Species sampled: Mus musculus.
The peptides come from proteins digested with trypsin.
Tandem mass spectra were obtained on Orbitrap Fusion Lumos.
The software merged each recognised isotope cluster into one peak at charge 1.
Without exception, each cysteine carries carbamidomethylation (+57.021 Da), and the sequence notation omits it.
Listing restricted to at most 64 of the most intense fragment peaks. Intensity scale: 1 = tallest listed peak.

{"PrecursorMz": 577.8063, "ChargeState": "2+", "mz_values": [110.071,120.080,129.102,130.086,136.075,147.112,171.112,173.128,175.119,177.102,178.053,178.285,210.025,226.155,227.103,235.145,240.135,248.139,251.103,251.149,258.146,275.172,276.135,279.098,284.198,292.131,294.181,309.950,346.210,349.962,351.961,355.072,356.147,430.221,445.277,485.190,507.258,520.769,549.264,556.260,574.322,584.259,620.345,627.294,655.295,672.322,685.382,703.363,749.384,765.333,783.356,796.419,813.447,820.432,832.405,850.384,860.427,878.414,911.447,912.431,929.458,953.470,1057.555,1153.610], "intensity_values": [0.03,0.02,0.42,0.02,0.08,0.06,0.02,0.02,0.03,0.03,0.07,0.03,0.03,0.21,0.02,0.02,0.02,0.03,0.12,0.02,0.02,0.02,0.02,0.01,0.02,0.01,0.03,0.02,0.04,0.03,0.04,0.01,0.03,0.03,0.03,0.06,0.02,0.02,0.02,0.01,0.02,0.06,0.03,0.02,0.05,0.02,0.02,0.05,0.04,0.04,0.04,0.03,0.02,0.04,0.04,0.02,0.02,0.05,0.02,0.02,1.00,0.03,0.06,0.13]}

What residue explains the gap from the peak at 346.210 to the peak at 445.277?
The match is valine (V): gap 99.067, residue mass 99.068.

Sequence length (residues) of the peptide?
It has 10 residues.

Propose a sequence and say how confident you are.
1) PKPEEEVAQK | 0.99

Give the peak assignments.
929.458 y8, 129.102 y1-H2O, 226.155 b2, 584.259 internal-PEEEV, 1057.555 y9, 485.190 internal-PEEE, 147.112 y1, 655.295 internal-PEEEVA, 703.363 y6, 832.405 y7, 346.210 y3, 445.277 y4, 356.147 internal-PEE, 227.103 internal-PE, 258.146 y2-NH3, 574.322 y5, 130.086 y1-NH3, 911.447 y8-H2O, 275.172 y2, 171.112 internal-VA, 912.431 y8-NH3, 520.769 y9-NH3^2